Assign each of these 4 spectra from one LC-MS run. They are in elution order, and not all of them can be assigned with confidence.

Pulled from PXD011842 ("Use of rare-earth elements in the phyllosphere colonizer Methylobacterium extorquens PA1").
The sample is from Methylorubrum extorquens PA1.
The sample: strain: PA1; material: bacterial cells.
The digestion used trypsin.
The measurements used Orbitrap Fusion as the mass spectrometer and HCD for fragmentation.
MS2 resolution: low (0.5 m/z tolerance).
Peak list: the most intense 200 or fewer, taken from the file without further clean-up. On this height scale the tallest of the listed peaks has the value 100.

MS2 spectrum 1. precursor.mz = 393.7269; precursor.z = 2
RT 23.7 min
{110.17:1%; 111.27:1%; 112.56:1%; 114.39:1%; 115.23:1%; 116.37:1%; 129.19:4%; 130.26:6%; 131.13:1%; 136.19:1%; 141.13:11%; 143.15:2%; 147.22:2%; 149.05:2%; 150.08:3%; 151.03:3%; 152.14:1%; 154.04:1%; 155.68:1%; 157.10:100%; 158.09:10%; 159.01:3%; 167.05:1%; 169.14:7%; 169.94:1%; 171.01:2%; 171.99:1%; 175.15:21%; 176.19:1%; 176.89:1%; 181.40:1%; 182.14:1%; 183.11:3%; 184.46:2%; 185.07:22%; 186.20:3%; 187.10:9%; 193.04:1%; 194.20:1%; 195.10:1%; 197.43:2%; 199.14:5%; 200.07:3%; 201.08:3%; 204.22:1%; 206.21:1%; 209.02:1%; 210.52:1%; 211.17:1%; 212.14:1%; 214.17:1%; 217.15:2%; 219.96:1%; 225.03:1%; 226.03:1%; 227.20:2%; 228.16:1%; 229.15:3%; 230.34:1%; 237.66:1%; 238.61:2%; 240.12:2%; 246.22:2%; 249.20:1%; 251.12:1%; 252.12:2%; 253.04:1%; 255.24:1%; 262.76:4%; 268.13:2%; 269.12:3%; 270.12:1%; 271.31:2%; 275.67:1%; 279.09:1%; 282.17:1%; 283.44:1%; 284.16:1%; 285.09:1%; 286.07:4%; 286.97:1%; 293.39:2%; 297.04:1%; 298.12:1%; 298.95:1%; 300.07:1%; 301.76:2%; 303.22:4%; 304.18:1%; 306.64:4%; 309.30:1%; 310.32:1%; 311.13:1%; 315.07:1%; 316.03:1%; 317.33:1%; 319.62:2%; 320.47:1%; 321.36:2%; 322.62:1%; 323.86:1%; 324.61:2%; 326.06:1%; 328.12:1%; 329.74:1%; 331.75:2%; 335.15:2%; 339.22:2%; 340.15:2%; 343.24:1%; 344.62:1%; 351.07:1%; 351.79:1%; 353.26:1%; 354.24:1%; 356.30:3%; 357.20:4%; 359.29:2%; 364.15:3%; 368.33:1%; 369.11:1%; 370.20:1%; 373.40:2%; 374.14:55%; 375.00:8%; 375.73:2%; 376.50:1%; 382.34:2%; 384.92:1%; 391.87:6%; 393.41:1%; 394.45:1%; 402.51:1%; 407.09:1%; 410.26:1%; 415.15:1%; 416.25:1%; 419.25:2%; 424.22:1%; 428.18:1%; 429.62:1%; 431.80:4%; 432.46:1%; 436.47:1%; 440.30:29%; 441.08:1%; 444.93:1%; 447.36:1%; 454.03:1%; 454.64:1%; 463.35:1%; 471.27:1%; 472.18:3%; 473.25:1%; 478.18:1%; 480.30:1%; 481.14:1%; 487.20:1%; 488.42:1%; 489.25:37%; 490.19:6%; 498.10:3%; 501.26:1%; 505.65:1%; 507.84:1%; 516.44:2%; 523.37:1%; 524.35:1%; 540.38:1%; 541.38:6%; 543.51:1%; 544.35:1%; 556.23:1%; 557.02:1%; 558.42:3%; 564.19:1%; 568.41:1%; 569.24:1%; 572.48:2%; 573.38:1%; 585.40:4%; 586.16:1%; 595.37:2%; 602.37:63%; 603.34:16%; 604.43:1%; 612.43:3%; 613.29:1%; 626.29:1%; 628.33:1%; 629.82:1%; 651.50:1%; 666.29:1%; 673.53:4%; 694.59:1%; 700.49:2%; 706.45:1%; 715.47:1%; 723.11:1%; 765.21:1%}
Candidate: AILDAQR (85%)
Monoisotopic mass: 785.4396 Da; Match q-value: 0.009
Peak assignments:
a2 or y1-H2O 157.10
y1 175.15
b2 185.07
y2 303.22
y3-H2O 356.30
y3-NH3 357.20
y3 374.14
y3 isotope 375.00
y4 489.25
y4 isotope 490.19
y5-NH3 585.40
y5 602.37
y5 isotope 603.34
b6 612.43
b6 isotope 613.29

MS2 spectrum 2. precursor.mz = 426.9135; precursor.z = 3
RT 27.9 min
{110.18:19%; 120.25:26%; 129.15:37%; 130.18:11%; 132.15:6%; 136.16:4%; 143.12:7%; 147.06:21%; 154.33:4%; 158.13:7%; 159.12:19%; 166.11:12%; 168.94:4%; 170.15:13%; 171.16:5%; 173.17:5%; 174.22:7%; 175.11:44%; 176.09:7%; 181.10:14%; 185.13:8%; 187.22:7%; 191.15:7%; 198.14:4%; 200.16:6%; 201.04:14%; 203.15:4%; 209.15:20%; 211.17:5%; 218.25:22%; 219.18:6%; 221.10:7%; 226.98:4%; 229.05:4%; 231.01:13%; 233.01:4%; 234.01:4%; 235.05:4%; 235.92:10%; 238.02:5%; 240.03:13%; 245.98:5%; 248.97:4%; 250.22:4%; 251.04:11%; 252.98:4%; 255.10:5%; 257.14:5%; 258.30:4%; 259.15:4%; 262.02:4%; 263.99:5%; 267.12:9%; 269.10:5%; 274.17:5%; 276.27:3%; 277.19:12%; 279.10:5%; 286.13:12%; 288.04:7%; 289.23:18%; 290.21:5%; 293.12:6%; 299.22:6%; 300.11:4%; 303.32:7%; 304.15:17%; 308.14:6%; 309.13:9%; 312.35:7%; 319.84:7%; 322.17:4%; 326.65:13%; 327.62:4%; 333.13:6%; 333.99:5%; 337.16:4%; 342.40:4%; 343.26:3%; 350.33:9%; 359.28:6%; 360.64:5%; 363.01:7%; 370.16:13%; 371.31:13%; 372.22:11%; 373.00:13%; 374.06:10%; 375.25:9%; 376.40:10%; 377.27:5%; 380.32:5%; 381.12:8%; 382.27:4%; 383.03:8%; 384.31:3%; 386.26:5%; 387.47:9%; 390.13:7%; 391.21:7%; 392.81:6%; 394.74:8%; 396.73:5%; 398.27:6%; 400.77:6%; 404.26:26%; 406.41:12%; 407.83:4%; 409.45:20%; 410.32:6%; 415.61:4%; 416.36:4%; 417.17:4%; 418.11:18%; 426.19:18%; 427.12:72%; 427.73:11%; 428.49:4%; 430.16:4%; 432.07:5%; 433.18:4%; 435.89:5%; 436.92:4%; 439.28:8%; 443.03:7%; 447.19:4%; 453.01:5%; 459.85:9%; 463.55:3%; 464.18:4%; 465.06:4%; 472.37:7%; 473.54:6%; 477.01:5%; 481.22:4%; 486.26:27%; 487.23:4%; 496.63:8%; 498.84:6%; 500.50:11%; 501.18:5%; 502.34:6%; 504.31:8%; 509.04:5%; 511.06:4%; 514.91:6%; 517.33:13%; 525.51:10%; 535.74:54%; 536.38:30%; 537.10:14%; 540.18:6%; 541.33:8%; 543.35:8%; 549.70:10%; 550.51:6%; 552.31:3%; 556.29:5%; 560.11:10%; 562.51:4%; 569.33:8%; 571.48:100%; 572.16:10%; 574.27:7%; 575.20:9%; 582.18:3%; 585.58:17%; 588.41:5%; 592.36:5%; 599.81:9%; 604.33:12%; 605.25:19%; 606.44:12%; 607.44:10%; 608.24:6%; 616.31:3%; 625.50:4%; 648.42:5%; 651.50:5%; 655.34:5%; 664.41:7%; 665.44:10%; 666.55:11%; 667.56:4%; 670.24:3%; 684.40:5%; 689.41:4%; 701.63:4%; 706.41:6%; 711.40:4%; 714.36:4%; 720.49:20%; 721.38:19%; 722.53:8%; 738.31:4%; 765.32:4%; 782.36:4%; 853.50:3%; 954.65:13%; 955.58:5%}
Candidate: HAVTERLPSLR (99%)
Monoisotopic mass: 1277.7204 Da; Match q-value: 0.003
Peak assignments:
Imm-H 110.18
y1 175.11
b2 209.15
b7^2 404.26
b4 409.45
b4 isotope 410.32
y4 472.37
y9^2 535.74
y10^2 571.48
y5 585.58

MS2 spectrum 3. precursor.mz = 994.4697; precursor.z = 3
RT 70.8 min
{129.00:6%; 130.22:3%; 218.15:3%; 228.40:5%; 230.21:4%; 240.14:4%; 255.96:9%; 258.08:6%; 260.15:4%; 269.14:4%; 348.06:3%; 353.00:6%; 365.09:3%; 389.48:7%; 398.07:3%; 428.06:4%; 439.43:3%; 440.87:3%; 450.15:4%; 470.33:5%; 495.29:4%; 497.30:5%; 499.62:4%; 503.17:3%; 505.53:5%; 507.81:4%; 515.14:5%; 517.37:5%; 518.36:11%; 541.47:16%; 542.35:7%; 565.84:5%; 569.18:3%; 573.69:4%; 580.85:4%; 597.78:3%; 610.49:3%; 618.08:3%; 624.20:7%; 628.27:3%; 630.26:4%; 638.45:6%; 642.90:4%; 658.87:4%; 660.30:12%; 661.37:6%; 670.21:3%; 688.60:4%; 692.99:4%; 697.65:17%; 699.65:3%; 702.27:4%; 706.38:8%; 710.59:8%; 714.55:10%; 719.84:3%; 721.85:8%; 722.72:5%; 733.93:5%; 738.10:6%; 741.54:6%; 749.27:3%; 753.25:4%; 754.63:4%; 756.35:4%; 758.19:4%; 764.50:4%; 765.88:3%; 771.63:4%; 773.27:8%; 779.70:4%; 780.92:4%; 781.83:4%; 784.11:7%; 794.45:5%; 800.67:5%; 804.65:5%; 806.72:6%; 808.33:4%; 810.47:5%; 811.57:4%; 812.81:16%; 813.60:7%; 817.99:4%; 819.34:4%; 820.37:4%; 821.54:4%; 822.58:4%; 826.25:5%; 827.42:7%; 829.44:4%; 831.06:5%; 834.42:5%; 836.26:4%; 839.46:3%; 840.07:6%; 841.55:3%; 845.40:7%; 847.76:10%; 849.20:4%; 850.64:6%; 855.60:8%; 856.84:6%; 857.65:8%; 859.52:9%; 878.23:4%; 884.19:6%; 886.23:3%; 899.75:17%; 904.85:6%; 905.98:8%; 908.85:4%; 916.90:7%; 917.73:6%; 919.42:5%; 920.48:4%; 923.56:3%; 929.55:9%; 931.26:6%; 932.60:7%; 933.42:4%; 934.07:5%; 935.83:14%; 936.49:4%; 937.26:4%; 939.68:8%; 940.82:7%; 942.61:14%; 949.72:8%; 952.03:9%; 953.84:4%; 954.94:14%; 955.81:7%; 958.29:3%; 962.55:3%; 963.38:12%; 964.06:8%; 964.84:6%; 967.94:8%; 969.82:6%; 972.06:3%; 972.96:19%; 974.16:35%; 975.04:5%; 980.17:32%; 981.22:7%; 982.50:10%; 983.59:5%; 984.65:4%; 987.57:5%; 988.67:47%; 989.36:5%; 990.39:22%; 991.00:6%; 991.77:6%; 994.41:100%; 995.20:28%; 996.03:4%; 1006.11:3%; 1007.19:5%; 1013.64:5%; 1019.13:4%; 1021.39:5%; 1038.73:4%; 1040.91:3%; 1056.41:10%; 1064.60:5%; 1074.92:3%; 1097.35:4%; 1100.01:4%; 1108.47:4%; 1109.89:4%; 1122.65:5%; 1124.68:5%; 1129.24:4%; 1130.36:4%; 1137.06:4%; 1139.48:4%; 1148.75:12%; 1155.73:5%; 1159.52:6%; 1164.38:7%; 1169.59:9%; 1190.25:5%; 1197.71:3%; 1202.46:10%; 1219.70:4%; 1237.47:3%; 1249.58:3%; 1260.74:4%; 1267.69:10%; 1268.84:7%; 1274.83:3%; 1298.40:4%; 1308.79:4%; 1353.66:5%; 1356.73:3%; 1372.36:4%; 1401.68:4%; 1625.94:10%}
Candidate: unknown

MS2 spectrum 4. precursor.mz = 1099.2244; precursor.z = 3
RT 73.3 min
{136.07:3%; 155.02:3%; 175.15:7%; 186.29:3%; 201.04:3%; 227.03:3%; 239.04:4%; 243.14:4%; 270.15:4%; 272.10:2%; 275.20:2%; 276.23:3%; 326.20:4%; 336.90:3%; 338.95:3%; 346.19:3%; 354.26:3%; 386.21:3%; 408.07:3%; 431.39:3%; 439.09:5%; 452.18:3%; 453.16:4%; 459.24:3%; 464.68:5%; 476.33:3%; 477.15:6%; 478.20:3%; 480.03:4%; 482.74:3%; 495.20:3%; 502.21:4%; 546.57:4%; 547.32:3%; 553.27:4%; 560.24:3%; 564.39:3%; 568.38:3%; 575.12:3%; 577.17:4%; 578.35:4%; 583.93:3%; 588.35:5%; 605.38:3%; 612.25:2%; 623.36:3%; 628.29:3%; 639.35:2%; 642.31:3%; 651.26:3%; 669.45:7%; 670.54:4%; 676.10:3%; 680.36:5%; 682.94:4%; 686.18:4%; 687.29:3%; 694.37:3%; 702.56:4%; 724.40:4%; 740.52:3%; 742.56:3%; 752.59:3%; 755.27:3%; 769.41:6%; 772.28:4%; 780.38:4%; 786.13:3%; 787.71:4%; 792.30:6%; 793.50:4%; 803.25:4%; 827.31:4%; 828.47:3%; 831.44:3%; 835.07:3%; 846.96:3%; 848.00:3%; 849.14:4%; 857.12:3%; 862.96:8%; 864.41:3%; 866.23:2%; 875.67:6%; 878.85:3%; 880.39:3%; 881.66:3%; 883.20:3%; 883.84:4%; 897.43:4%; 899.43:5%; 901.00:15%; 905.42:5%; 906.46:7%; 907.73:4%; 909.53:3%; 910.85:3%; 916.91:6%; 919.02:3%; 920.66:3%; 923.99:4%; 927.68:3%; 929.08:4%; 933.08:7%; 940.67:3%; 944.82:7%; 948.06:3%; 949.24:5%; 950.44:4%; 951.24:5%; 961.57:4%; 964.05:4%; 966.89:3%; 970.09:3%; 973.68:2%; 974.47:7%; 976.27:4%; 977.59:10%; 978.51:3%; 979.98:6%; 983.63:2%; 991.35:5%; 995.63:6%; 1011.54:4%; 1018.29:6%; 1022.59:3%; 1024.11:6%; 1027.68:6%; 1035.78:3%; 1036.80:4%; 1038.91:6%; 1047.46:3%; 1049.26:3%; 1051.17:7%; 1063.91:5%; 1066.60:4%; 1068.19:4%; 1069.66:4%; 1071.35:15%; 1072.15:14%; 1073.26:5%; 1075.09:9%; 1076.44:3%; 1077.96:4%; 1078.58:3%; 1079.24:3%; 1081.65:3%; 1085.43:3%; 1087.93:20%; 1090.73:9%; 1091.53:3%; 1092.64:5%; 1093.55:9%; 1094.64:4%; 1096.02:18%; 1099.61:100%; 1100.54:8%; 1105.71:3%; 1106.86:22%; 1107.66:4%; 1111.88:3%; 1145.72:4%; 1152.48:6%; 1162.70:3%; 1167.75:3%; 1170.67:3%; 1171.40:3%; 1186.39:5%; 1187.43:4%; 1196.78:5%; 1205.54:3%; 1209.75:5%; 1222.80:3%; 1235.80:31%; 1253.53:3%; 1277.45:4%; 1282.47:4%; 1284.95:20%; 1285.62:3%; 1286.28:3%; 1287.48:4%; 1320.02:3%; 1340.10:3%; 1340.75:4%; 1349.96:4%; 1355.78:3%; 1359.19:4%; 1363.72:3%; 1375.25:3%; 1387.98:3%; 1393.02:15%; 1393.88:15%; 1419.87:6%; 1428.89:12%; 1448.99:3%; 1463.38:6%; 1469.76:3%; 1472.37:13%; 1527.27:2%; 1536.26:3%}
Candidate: GPAQSASEVEQASGVSVFRPDGSTAPDAPVIIR (45%)
Peak assignments:
b2 155.02
y1 175.15
b4 354.26
b9 827.31
b9 isotope 828.47
b18^2 866.23
y8 880.39
y20^2 1027.68
y21^2 1071.35
b22^2 1079.24
y22^2 1106.86
y23^2 1170.67
y12 1196.78
y25^2 1284.95
y27^2 1393.02